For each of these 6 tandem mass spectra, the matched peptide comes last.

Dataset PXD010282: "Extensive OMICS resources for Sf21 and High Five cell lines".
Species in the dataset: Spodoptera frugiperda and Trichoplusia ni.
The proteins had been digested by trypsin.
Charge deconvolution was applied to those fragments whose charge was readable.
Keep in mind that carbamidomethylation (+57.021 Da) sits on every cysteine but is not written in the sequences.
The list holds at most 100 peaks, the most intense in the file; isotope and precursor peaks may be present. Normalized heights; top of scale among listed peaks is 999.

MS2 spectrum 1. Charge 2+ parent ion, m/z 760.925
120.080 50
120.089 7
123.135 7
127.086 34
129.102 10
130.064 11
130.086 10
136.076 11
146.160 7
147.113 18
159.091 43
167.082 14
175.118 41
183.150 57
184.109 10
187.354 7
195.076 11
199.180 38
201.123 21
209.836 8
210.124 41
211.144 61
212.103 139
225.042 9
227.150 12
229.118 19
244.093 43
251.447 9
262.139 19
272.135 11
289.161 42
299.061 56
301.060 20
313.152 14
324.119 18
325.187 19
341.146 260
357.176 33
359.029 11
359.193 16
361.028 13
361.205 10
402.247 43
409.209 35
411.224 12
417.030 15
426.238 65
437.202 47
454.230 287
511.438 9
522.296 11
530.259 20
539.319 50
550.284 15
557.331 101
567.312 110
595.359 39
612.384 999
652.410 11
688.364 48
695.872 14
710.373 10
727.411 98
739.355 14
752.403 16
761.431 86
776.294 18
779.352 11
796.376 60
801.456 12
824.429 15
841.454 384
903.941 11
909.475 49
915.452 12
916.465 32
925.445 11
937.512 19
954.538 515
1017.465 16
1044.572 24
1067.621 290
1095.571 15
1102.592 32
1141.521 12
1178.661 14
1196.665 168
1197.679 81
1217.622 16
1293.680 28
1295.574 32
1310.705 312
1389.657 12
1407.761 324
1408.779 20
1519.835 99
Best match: IPNELLNDPLLNR (very strong)
Share of listed intensity explained: 77%
Peaks accounted for:
y1 175.118
y2 289.161
y3 402.247
y5 612.384
y6 727.411
y7 841.454
y8 954.538
y9 1067.621
y10 1196.665
y11 1310.705
y12 1407.761
b2 211.144
b3 325.187
b4 454.230
b5 567.312
b8 909.475
y2-NH3 272.135
y5-NH3 595.359
y7-NH3 824.429
y8-NH3 937.512
y10-H2O 1178.661
y11-NH3 1293.680
y12-NH3²⁺ 695.872
b4-NH3 437.202
b5-NH3 550.284
a2 183.150
a4 426.238
a5 539.319
int(PN-CO) 184.109
int(PN) 212.103
int(NE) 244.093
int(PNE) 341.146
int(NEL) 357.176
y10 13C 1197.679

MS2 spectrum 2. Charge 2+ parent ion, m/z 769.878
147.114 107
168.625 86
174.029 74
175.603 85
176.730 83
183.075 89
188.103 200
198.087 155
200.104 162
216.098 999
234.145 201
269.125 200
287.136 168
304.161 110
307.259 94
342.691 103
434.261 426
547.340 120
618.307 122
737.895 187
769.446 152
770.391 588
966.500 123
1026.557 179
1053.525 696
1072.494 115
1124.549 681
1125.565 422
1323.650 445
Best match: NTAQASSNSMISISK (very strong)
Share of listed intensity explained: 67%
Peaks accounted for:
y1 147.114
y2 234.145
y4 434.261
y5 547.340
y9 966.500
y10 1053.525
y11 1124.549
y13 1323.650
b2 216.098
b3 287.136
y12-NH3²⁺ 618.307
b2-H2O 198.087
b3-H2O 269.125
a2 188.103
int(AQ) 200.104

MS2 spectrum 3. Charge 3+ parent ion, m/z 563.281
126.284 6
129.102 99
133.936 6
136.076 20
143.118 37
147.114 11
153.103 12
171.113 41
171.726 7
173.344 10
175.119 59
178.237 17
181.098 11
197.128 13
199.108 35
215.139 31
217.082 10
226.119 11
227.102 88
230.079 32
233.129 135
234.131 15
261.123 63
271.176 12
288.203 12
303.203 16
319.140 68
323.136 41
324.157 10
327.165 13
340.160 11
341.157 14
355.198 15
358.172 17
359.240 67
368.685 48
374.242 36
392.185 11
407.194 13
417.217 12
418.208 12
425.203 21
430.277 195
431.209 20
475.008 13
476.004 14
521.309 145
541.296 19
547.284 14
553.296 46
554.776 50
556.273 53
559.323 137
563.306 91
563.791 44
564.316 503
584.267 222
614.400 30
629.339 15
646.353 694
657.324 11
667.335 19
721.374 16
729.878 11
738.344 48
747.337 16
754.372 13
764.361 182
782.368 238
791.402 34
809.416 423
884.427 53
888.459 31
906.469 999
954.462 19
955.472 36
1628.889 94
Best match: DNKPEPTPYSEAALR (very strong)
Share of listed intensity explained: 69%
Peaks accounted for:
y1 175.119
y2 288.203
y3 359.240
y4 430.277
y5 559.323
y6 646.353
y7 809.416
y8 906.469
y13²⁺ 729.878
b2 230.079
b3 358.172
b5 584.267
b7 782.368
y2-NH3 271.176
y7-H2O 791.402
y8-H2O 888.459
y12-NH3²⁺ 657.324
y13-NH3²⁺ 721.374
b3-H2O 340.160
b7-H2O 764.361
b8-H2O²⁺ 431.209
a5 556.273
a7 754.372
int(PT-CO) 171.113
int(PT-H2O) 181.098
int(PT) 199.108
int(SE) 217.082
int(PE) 227.102
int(PY-CO) 233.129
int(PY) 261.123
int(PEP) 324.157
int(KPE) 355.198
int(PEPT) 425.203
immonium Y 136.076
int(PY-CO) 13C 234.131

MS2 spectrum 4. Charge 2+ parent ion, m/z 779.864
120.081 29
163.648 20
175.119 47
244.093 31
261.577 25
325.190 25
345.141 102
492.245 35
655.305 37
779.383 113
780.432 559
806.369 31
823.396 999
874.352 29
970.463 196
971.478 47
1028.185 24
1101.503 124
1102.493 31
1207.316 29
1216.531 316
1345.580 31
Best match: LTQDMFPAYSTER (very strong)
Share of listed intensity explained: 68%
Peaks accounted for:
y1 175.119
y4 492.245
y5 655.305
y7 823.396
y8 970.463
y9 1101.503
y10 1216.531
y7-NH3 806.369
b3-H2O 325.190
int(QD) 244.093
int(TQD) 345.141
immonium F 120.081

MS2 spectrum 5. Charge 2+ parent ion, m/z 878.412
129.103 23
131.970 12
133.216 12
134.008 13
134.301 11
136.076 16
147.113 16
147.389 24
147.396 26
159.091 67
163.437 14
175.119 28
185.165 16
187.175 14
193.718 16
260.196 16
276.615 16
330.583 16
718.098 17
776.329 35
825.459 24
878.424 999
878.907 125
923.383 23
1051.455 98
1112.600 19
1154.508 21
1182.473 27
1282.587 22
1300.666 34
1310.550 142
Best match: RYPDEDFQMQWLK (very strong)
Share of listed intensity explained: 24%
Peaks accounted for:
y1 147.113
y2 260.196
b6 776.329
b7 923.383
b8 1051.455
b9 1182.473
b10 1310.550
y1-H2O 129.103
immonium Y 136.076
immonium W 159.091

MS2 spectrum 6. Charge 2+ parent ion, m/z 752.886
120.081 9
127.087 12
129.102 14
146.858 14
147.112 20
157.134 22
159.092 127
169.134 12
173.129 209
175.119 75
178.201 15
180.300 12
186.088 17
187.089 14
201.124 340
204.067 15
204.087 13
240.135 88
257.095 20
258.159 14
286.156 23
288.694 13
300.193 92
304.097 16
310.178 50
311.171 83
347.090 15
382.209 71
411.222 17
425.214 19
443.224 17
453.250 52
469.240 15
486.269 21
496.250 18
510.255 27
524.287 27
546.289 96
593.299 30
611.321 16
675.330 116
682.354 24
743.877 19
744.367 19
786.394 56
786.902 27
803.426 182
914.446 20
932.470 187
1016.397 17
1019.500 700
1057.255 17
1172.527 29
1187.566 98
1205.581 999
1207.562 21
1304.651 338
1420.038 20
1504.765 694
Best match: SLVWSEKEEIER (very strong)
Share of listed intensity explained: 83%
Peaks accounted for:
y1 175.119
y4 546.289
y5 675.330
y6 803.426
y7 932.470
y8 1019.500
y8²⁺ 510.255
y9 1205.581
y10 1304.651
b2 201.124
b3 300.193
b4 486.269
y6-NH3 786.394
y9-H2O 1187.566
a2 173.129
prec-H2O²⁺ 743.877
prec-NH3²⁺ 744.367
prec 1504.765
int(VW-CO) 258.159
int(VW) 286.156
immonium W 159.092